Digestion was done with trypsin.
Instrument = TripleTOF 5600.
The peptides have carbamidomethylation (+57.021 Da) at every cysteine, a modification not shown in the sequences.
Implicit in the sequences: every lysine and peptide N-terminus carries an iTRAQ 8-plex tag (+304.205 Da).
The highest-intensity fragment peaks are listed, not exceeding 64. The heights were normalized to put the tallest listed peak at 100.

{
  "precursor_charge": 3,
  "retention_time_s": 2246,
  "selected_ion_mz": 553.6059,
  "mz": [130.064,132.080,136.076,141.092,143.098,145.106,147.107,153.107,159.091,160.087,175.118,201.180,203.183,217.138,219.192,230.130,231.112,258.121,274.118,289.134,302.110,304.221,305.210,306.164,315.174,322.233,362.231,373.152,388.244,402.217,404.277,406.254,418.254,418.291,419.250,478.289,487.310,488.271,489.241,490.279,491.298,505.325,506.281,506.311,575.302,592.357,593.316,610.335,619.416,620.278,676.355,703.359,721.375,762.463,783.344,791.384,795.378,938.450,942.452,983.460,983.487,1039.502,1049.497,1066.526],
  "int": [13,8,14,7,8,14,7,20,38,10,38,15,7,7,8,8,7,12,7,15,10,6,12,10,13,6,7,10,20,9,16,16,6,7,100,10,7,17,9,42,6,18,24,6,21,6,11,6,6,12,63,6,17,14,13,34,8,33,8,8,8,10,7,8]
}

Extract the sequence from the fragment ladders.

At charge 3+, a precursor m/z of 553.6059 gives a neutral mass of 1657.796 Da.

y fragments, read from the C-terminus, starting with one water and one proton (19.018):
y1 175.118: +156.100 = R
y 490.279: +315.161 = an unresolved gap
y 676.355: +186.076 = W
y 791.384: +115.029 = D
y 938.450: +147.066 = F
The last y ion falls 720.35 short of MH+, which corresponds to an unresolved gap

The b series goes from the N-terminus, and its starting value is a proton (1.007):
b1 419.250: +418.243 = N with the terminal +304.21
b2 506.281: +87.031 = S
b3 593.316: +87.035 = S
b4 721.375: +128.059 = Q
b6 983.460: +262.085 = a gap (could be D + F, or M + M, in either order)

Putting the steps together: NSSQFDW(315.161 Da)R. This is not a full sequence.

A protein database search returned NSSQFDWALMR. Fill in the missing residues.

315.161 Da is ALM, whose residues add up to 315.162.
The peptide's calculated mass is 1657.819 Da.

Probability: 90%
What each peak is: 159.091 [W immonium] | 175.118 [y1] | 258.121 [internal WA] | 274.118 [internal DW-CO] | 289.134 [y2-NH3] | 302.110 [internal DW] | 305.210 [tag ion] | 373.152 [internal DWA] | 402.217 [y3-NH3] | 419.250 [b1] | 478.289 [a2] | 488.271 [b2-H2O] | 490.279 [y4] | 506.281 [b2] | 575.302 [b3-H2O] | 593.316 [b3] | 676.355 [y5] | 703.359 [b4-H2O] | 721.375 [b4] | 791.384 [y6] | 938.450 [y7] | 983.460 [b6]